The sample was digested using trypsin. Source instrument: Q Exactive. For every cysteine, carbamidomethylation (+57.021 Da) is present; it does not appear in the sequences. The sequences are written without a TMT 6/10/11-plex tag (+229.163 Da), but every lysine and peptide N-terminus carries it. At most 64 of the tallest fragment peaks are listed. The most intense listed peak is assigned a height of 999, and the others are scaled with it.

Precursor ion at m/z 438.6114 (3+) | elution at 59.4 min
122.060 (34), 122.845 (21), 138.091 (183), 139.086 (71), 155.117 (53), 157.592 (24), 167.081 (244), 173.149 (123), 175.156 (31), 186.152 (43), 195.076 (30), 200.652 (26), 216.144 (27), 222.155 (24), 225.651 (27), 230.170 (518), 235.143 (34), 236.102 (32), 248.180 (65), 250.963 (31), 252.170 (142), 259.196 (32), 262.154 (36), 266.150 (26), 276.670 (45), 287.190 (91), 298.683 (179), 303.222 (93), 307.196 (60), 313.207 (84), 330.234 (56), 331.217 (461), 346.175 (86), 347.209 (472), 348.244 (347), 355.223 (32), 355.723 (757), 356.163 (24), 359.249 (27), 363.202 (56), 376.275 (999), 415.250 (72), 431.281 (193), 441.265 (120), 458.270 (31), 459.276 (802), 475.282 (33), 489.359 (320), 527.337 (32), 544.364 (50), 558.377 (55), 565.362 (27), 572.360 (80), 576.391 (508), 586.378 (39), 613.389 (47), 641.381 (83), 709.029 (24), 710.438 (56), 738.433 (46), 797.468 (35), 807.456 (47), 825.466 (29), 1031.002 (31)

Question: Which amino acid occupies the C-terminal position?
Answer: Lysine (K)

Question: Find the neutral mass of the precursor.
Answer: 1312.812 Da, found by subtracting 1.00728 from the m/z and multiplying the difference by 3.

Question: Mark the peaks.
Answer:
* 376.275 = y1
* 230.170 = cleaved tag
* 489.359 = y2
* 330.234 = a1
* 710.438 = b5
* 613.389 = b4
* 807.456 = b6-H2O
* 586.378 = y3-H2O
* 797.468 = a6
* 825.466 = b6
* 359.249 = y1-NH3

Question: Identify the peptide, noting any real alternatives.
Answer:
#1 QAALPDLK [95%]

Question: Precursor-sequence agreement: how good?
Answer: The mass error is +0.3 ppm, as the calculated m/z is 438.6113.

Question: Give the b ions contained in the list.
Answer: b4, b5 and b6.

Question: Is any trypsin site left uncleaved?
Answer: None present.